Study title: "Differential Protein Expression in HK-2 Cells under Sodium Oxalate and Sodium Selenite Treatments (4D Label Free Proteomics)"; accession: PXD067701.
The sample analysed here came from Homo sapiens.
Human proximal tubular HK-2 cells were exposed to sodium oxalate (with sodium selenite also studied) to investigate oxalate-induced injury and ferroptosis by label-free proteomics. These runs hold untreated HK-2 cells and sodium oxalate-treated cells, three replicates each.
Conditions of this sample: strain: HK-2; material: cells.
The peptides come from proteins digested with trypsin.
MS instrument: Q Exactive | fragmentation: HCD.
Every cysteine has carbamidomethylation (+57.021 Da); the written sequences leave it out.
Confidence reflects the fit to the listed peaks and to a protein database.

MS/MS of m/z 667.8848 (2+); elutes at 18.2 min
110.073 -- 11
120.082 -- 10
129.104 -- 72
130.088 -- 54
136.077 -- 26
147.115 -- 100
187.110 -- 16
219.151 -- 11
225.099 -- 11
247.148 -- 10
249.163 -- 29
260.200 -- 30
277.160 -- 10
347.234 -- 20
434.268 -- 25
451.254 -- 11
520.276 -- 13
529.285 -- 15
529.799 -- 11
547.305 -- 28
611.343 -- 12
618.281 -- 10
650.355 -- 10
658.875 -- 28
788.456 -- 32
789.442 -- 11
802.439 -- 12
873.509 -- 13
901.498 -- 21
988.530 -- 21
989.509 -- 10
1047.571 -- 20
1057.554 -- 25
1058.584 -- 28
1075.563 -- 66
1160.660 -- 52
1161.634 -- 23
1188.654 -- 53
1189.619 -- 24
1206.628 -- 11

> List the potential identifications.
1. LYNRPGTVSSLK - confident

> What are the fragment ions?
[(129.104, "y1-H2O"), (130.088, "y1-NH3"), (136.077, "Y immonium"), (147.115, "y1"), (187.110, "internal-VS"), (249.163, "a2"), (260.200, "y2"), (277.160, "b2"), (347.234, "y3"), (434.268, "y4"), (451.254, "b8^2"), (529.285, "b4-H2O"), (529.799, "y10^2"), (547.305, "b4"), (611.343, "y11^2"), (658.875, "precursor-H2O^2"), (788.456, "y8"), (802.439, "b7"), (873.509, "a8"), (901.498, "b8"), (988.530, "b9"), (1047.571, "a10"), (1057.554, "b10-H2O"), (1075.563, "b10"), (1160.660, "a11"), (1188.654, "b11")]